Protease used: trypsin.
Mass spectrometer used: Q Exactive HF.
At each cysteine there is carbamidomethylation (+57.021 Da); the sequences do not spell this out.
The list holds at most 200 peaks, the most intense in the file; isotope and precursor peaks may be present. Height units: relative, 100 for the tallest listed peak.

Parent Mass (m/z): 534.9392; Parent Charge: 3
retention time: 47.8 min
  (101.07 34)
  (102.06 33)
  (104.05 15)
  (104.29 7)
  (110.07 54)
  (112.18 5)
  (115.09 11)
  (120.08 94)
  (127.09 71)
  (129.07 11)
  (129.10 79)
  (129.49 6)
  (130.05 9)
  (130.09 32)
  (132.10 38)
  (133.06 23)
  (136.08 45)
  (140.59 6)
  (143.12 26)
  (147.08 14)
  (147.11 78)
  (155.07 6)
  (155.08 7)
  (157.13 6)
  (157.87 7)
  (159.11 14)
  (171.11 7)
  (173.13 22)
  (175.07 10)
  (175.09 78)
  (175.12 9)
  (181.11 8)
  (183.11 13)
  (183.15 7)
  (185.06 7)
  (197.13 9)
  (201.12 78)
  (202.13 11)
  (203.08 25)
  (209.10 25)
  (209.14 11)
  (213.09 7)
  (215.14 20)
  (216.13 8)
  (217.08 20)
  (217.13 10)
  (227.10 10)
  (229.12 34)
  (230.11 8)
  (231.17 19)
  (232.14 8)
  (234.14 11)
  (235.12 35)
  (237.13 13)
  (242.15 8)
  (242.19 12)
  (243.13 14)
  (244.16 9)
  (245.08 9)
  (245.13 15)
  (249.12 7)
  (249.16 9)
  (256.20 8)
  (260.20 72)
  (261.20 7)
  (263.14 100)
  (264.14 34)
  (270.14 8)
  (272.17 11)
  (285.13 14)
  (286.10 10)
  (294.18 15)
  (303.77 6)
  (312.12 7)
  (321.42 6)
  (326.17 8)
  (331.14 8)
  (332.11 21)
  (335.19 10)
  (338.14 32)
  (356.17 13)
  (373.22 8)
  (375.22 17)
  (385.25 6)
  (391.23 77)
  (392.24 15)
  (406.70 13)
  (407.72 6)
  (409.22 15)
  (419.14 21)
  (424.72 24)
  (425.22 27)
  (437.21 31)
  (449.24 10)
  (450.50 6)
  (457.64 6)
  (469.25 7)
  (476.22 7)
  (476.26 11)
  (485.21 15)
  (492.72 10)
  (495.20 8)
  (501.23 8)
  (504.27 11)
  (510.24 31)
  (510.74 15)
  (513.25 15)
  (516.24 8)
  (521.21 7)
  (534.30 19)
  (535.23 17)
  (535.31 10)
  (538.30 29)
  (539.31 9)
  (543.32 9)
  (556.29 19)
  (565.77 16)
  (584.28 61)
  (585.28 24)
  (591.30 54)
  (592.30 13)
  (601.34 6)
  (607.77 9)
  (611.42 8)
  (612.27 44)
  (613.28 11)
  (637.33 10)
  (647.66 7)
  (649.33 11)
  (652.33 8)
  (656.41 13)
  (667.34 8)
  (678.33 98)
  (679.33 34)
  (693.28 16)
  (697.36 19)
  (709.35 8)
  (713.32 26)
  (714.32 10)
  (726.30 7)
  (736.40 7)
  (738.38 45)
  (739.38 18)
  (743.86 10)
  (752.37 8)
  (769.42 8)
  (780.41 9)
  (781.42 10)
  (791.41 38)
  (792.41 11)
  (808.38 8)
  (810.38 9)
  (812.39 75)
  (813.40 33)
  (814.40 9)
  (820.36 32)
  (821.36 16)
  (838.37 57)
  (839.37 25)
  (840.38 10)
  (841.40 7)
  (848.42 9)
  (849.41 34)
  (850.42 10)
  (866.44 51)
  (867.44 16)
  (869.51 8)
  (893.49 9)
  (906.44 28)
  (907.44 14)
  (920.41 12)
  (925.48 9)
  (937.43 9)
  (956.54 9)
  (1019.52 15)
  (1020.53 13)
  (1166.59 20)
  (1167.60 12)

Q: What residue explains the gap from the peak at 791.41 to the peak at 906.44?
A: They sit 115.03 apart, and that matches aspartate (D) (residue mass 115.03).

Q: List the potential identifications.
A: VEAHFIDLSSEDLK (very high)

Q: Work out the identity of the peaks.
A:
| m/z | ion |
|---|---|
| 102.06 | immonium E |
| 110.07 | immonium H |
| 120.08 | immonium F |
| 129.10 | y1-18 |
| 130.09 | y1-17 |
| 147.11 | y1 |
| 201.12 | a2 |
| 202.13 | a2 isotope |
| 229.12 | b2 |
| 242.19 | y2-18 |
| 260.20 | y2 |
| 261.20 | y2 isotope |
| 332.11 | internal SED |
| 338.14 | internal EAH |
| 356.17 | internal AHF |
| 375.22 | y3 |
| 406.70 | b7^2 |
| 409.22 | a4 |
| 419.14 | internal SSED |
| 437.21 | b4 |
| 485.21 | internal EAHF |
| 504.27 | y4 |
| 513.25 | internal HFID |
| 556.29 | a5 |
| 584.28 | b5 |
| 585.28 | b5 isotope |
| 591.30 | y5 |
| 592.30 | y5 isotope |
| 652.33 | y11^2 |
| 678.33 | y6 |
| 679.33 | y6 isotope |
| 697.36 | b6 |
| 752.37 | y13^2 |
| 791.41 | y7 |
| 792.41 | y7 isotope |
| 812.39 | b7 |
| 813.40 | b7 isotope |
| 814.40 | b7 2nd isotope |
| 906.44 | y8 |
| 907.44 | y8 isotope |
| 925.48 | b8 |
| 1019.52 | y9 |
| 1020.53 | y9 isotope |
| 1166.59 | y10 |
| 1167.60 | y10 isotope |
Likely co-fragmented peptide: AMQAEFPFK, charge 2, m/z 534.76; its peaks: b2 203.08, y2 294.18, b3 331.14, y3 391.23, y4 538.30, y5 667.34, y6 738.38, y7 866.44